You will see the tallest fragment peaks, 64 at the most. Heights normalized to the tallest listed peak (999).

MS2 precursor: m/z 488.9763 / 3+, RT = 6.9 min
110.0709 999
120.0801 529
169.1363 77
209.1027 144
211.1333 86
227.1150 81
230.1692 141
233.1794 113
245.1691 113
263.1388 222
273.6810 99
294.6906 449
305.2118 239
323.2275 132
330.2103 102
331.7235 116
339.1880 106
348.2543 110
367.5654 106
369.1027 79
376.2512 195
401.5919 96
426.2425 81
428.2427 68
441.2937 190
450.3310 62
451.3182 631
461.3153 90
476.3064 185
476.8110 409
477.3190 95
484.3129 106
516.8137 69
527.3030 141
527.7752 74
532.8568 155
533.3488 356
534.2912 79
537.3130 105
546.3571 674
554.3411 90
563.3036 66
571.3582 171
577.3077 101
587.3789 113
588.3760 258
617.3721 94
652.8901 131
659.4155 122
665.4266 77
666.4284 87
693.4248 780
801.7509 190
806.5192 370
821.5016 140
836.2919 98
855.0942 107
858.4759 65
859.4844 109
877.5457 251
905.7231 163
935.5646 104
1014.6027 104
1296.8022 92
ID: (tmtpro)-ALGFLAHK(tmtpro) (0.99)
Modifications: a TMTpro tag on the N-terminus and a TMTpro tag on K8; Calculated monoisotopic mass: 1463.9110 Da; Mass error: -2.7 ppm; Explained intensity: 49%; Bonds covered: 6 of 7; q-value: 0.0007; Organism: Homo sapiens; Neutral mass: 1463.907 Da; Termini: one end was not made by the enzyme
Annotated peaks: 110.07 Imm-H, 120.08 Imm-F, 209.10 internal AH, 294.69 y2++, 305.21 whole tag, 330.21 y3++, 348.25 a1, 376.25 b1, 451.32 y1, 546.36 b3, 571.36 y2-NH3, 588.38 y2, 659.42 y3, 665.43 a4, 693.42 b4, 877.55 b6, 1014.60 b7

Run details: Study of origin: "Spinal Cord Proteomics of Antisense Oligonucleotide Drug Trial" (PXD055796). The sample comes from Homo sapiens. The sample: run type: fraction series; material: spinal cord tissue; extract: high-pH reversed-phase peptide fraction; fraction: 43. Proteins were digested with trypsin. The instrument in this experiment was Orbitrap Astral; ions were fragmented by HCD.